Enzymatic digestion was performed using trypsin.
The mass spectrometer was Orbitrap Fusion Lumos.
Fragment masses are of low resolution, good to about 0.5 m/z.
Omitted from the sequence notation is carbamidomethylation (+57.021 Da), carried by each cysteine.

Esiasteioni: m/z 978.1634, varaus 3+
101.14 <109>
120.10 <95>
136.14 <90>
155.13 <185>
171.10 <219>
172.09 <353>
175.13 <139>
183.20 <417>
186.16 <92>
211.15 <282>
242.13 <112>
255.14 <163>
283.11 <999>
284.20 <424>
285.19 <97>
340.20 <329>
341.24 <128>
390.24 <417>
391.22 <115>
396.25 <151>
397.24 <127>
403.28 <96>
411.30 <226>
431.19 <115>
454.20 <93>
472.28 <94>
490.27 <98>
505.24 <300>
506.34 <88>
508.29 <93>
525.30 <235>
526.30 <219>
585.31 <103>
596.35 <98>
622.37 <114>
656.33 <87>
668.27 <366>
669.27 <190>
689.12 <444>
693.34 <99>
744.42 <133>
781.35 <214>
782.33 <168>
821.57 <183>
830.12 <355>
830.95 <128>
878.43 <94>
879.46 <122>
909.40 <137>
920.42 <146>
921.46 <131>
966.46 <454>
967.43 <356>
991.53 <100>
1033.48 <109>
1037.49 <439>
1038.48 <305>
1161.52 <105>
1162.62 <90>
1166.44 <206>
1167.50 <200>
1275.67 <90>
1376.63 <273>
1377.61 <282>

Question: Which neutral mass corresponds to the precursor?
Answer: From (m/z − 1.00728) × 3 we get 2931.468 Da.

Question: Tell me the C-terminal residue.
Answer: R = arginine.

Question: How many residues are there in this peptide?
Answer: The peptide has 27 residues.

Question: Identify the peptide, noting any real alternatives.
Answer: VALFSTGDELQLPGQPLEAGQIYDTNR (confidence 99%)

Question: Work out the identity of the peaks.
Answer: 120.10 [Imm-F] | 136.14 [Imm-Y] | 171.10 [b_2] | 175.13 [y_1] | 390.24 [y_3] | 391.22 [y_3 isotope] | 403.28 [a_4] | 431.19 [b_4] | 490.27 [a_5] | 505.24 [y_4] | 506.34 [y_4 isotope] | 668.27 [y_5] | 669.27 [y_5 isotope] | 689.12 [y_12 2+] | 781.35 [y_6] | 830.12 [y_15 2+] | 909.40 [y_7] | 920.42 [b_9] | 966.46 [y_8] | 967.43 [y_8 isotope] | 1033.48 [b_10] | 1037.49 [y_9] | 1038.48 [y_9 isotope] | 1161.52 [b_11] | 1162.62 [b_11 isotope] | 1166.44 [y_10] | 1376.63 [y_12] | 1377.61 [y_12 isotope]

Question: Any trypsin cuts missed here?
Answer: No, none.